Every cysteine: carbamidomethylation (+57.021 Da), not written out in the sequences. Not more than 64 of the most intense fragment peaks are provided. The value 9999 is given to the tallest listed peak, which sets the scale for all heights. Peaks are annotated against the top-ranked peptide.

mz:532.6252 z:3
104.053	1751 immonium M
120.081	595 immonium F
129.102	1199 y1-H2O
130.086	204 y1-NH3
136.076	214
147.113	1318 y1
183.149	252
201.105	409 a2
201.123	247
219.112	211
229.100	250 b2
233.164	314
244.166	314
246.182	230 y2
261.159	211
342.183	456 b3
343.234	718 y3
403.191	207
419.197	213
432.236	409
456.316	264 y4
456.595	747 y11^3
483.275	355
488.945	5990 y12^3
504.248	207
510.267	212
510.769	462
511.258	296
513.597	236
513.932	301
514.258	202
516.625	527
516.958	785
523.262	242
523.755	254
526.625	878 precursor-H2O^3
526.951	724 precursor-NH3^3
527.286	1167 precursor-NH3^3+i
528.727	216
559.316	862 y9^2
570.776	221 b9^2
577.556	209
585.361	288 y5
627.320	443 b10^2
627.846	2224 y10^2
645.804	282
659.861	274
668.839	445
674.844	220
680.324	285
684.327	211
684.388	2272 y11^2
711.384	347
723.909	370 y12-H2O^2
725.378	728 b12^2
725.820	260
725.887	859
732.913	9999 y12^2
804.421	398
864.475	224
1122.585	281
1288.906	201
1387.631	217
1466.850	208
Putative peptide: MPIHFQEKEIPVK
Probability: 0.99
Mods: none
Molecular formula: C74H118N18O19S
Calculated mass: 1594.8541 Da
Error: -0.2 ppm
Intensity explained: 74%
Observed mass: 1594.854 Da
Order not fixed by the main ion series: F5-K8

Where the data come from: Sample details: run type: standard. Method used for fragmentation: HCD. Sample: chemically synthesised peptides.